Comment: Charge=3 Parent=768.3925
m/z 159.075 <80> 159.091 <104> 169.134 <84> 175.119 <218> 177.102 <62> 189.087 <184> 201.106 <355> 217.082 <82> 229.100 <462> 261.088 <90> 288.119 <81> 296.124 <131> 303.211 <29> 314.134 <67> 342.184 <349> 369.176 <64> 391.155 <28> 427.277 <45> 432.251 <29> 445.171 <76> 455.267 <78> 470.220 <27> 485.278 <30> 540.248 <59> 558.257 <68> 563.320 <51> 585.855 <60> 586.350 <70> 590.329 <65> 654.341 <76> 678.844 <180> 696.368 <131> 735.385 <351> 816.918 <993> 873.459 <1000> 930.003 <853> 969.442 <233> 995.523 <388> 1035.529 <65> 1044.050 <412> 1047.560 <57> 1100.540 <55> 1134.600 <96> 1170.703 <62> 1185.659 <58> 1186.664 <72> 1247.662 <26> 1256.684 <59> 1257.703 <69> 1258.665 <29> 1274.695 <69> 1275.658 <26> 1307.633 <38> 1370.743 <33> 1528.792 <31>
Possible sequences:
1. DTPMLLYLNTHTALEQMRR - confident
Modified residues: none; Theoretical neutral mass: 2302.1562 Da; Precursor mass error: -0.2 ppm; Backbone bonds with an ion: 8 of 18; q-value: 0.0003; Protein match: Polyribonucleotide 5'-hydroxyl-kinase Clp1 (Clp1, Q99LI9)
Explained peaks: 175.119 [y1], 678.844 [y11 2+], 735.385 [y12 2+], 816.918 [y13 2+], 873.459 [y14 2+], 930.003 [y15 2+], 995.523 [y16 2+], 1044.050 [y17 2+], 696.368 [y17 3+], 217.082 [b2], 314.134 [b3], 445.171 [b4], 558.257 [b5], 1035.529 [y17-NH3 2+], 296.124 [b3-H2O], 540.248 [b5-H2O], 189.087 [a2], 201.106 [internal PM-CO], 229.100 [internal PM], 342.184 [internal PML], 455.267 [internal PMLL]

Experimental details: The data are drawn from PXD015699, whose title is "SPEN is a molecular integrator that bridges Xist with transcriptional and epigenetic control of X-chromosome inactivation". Sample from Mus musculus. Sample details: material: nuclear extract; extract: GFP-trap immunoprecipitate. The digesting enzyme was trypsin. The spectra come from Q Exactive HF-X, and fragmentation was by HCD.